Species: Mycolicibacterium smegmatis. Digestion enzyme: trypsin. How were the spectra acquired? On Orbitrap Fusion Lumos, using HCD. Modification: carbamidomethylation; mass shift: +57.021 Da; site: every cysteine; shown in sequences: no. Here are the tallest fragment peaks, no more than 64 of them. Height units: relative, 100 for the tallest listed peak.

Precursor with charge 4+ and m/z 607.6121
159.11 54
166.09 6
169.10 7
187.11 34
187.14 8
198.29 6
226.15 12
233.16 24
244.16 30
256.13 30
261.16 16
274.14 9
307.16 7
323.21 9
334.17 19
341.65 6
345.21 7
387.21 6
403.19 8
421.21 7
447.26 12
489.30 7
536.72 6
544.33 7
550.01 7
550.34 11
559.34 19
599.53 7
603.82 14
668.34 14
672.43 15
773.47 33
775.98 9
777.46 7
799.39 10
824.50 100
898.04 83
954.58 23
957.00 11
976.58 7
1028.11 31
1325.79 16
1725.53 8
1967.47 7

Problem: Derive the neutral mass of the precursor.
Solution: Multiplying (m/z − 1.00728) by 4 gives a neutral mass of 2426.419 Da.

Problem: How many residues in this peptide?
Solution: The peptide has 22 residues.

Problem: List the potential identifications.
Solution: VSSVFIFPPKPKDVLTITLTPK
Confidence: high

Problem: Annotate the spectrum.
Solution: y15 2+ (824.50); y16 2+ (898.04); a2 (159.11); b2 (187.11); y7 (773.47); y18 2+ (1028.11); y2 (244.16); b3-H2O (256.13); int FI-CO (233.16); y17 2+ (954.58); int SVF (334.17); y5 (559.34); y12 (1325.79); int FI (261.16); y6 (672.43); int SVFI (447.26); y2-H2O (226.15); y15 3+ isotope (550.34); b3 (274.14); y14 2+ (775.98); int PPK (323.21); y3 (345.21); int SSVF (421.21); y15 3+ (550.01); b2-H2O (169.10)

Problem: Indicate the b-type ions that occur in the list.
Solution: b2 and b3.

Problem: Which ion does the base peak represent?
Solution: The ion y15 2+ accounts for m/z 824.50: the last 15 residues (PPKPKDVLTITLTPK), charge 2+.